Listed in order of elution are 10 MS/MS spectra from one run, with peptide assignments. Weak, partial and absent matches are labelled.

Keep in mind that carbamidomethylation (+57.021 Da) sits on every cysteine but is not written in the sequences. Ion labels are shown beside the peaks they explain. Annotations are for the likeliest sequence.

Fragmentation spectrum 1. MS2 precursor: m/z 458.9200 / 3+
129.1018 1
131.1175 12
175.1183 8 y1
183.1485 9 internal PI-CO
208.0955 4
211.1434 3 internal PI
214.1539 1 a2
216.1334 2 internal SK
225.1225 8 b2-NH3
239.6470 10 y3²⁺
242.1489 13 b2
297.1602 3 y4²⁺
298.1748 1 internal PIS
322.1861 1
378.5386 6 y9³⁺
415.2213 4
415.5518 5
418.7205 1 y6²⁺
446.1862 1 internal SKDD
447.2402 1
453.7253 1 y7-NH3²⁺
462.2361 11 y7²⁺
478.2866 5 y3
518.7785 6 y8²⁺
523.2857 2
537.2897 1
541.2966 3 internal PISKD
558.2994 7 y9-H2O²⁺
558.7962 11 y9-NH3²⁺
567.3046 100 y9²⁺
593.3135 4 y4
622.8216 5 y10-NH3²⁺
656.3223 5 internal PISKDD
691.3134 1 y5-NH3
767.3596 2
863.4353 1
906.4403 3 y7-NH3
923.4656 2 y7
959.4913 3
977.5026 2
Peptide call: IQPISKDDFRR - confident, 99%
Molecular formula: C60H99N19O18 | Precursor mass error: -2.5 ppm | Protein match: Acetyl-coenzyme A thioesterase (ACOT12, Q8WYK0) | Species: Homo sapiens

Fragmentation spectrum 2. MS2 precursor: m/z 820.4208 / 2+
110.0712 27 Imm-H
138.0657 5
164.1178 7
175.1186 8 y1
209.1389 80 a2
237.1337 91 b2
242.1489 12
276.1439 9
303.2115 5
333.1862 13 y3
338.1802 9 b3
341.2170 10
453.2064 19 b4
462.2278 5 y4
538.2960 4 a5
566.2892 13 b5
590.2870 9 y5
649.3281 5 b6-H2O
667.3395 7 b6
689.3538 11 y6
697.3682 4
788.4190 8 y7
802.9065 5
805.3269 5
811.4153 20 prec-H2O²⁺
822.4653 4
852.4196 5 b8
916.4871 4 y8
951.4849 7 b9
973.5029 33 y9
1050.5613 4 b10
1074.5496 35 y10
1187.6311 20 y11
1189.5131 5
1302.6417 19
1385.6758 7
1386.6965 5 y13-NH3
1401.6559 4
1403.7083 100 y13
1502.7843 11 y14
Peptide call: HVTDLTGQVVQEGTR - confident, 99%
Molecular formula: C68H114N22O25 | Precursor mass error: -3.4 ppm | Protein match: Zinc finger and BTB domain-containing protein 8A (ZBTB8A, Q96BR9) | Species: Homo sapiens

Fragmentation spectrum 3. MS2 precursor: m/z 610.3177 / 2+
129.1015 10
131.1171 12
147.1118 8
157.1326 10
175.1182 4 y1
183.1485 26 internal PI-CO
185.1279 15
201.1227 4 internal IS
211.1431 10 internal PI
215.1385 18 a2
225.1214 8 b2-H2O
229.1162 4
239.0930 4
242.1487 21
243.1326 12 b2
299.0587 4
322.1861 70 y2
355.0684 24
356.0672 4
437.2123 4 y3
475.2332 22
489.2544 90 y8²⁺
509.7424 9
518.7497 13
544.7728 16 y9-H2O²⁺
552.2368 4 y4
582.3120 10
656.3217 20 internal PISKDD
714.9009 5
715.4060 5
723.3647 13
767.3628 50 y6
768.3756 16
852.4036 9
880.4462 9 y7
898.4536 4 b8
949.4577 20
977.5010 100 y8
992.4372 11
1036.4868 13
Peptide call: IQ[Deamidated]PISKDDFR - confident, 99%
Molecular formula: C54H86N14O18 | Precursor mass error: -3.0 ppm | Protein match: Acetyl-coenzyme A thioesterase (ACOT12, Q8WYK0) | Species: Homo sapiens

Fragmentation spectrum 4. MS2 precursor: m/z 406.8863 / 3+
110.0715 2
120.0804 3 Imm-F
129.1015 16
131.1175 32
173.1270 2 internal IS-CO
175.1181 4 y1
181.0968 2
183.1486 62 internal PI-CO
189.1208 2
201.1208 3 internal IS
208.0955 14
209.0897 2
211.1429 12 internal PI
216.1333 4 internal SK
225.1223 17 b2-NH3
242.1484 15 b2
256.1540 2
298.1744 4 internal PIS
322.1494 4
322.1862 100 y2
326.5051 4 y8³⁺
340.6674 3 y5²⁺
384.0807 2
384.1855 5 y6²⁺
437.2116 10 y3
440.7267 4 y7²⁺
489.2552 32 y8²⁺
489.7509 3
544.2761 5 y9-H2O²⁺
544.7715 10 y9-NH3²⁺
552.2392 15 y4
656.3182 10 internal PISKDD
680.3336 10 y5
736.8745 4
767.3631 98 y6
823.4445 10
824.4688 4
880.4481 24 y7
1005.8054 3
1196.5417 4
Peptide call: IQPISKDDFR - confident, 99%
Molecular formula: C54H87N15O17 | Precursor mass error: -2.8 ppm | Protein match: Acetyl-coenzyme A thioesterase (ACOT12, Q8WYK0) | Species: Homo sapiens

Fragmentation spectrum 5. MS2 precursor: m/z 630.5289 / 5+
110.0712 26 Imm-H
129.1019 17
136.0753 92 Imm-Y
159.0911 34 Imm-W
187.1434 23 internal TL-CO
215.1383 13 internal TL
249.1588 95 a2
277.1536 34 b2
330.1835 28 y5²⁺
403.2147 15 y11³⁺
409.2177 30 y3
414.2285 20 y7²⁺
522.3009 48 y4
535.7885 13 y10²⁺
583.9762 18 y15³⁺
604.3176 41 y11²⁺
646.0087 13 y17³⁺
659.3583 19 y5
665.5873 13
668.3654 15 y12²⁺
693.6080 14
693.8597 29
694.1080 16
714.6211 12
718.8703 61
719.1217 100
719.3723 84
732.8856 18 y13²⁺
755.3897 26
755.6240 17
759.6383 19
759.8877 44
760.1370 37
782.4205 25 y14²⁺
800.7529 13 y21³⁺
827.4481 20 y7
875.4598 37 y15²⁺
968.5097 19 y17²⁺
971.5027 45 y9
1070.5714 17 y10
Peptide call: IYTLEEHDVLSVWVEKHVGSPAHLAYR - confident, 99%
Molecular formula: C145H218N38O41 | Precursor mass error: -1.9 ppm | Protein match: Acetyl-coenzyme A thioesterase (ACOT12, Q8WYK0) | Species: Homo sapiens

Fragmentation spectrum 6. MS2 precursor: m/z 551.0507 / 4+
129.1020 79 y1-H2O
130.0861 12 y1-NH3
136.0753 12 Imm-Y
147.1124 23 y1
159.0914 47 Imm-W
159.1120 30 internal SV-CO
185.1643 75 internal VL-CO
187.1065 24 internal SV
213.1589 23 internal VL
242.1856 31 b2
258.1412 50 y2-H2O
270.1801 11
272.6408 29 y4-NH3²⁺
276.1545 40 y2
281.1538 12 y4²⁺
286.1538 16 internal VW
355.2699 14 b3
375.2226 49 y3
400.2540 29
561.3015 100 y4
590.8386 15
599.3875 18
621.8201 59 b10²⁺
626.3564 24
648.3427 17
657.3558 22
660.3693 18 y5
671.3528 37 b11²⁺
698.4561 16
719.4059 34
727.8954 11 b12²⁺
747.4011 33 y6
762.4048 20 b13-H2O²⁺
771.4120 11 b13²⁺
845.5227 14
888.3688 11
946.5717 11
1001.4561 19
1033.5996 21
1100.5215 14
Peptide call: IKIYTLEEHDVLSVWVEK - confident, 99%
Molecular formula: C103H161N23O30 | Precursor mass error: -1.9 ppm | Protein match: Acetyl-coenzyme A thioesterase (ACOT12, Q8WYK0) | Species: Homo sapiens

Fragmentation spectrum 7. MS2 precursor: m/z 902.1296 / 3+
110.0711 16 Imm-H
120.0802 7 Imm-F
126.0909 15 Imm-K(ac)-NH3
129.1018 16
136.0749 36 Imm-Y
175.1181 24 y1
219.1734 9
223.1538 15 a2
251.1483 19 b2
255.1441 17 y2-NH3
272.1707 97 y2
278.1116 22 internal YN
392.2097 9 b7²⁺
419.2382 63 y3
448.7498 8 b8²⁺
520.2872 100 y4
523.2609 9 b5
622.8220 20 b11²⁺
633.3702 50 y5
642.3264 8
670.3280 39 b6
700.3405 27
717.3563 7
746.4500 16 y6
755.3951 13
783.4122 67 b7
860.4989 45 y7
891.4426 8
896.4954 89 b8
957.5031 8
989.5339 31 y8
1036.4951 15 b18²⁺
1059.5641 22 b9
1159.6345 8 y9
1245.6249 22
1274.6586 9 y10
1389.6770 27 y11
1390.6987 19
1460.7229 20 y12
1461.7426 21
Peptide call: HINSAFLIYNAADDK[Acetyl]ENLITFPR - confident, 99%
Molecular formula: C123H186N32O37 | Precursor mass error: +0.5 ppm | Protein match: Acetyl-coenzyme A thioesterase (ACOT12, Q8WYK0) | Species: Homo sapiens

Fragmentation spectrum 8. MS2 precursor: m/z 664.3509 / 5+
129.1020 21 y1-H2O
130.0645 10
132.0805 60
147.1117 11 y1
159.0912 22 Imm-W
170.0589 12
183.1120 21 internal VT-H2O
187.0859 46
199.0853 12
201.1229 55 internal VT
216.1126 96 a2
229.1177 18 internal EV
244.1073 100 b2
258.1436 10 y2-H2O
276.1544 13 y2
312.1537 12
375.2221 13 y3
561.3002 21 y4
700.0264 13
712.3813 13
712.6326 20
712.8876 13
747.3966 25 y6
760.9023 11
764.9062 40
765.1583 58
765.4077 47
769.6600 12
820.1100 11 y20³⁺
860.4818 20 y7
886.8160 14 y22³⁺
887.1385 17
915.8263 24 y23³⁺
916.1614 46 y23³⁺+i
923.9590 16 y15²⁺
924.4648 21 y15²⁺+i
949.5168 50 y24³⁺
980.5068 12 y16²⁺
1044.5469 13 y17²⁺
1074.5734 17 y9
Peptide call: GWEVTSTVEKIKIYTLEEHDVLSVWVEK - confident, 99%
Molecular formula: C153H237N35O47 | Precursor mass error: -1.5 ppm | Protein match: Acetyl-coenzyme A thioesterase (ACOT12, Q8WYK0) | Species: Homo sapiens

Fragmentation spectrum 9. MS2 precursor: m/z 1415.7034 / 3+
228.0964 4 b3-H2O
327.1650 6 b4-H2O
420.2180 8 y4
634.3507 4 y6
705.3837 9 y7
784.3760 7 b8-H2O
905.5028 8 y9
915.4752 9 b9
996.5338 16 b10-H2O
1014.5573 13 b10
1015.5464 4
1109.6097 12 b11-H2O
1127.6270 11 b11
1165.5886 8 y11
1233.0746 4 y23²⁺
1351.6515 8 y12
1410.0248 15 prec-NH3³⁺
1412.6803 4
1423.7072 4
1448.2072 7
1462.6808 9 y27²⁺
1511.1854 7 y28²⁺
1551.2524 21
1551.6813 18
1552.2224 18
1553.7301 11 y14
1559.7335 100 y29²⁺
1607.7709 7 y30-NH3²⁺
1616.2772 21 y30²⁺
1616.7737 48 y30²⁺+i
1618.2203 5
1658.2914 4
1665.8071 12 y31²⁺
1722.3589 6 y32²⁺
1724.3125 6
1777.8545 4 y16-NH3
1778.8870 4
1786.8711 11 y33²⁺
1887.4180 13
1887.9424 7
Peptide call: GTSVQSIELVLPPHANHHGNTFGGQIMAWMETVATISASR - probable, 90%
Molecular formula: C185H290N54O57S2 | Precursor mass error: -0.3 ppm | Protein match: Acetyl-coenzyme A thioesterase (ACOT12, Q8WYK0) | Species: Homo sapiens

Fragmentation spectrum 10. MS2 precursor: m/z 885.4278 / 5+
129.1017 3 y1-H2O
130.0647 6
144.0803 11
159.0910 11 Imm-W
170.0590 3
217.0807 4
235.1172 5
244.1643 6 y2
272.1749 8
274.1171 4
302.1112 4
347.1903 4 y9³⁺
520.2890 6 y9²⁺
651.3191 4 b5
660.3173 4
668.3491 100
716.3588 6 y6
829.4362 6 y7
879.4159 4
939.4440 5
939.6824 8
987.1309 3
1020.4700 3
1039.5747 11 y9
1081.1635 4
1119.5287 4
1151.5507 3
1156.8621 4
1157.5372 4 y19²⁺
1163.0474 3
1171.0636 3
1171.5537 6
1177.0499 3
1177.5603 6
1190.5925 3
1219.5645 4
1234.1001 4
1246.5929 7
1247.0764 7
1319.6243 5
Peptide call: [Acetyl]-PLWDPHFVSCEVIDWVSEDDQLYHITCPILNDDKPK - possible, 60%

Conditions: The sample was sourced from Homo sapiens. Digestion protease: trypsin. Fragmentation used: HCD.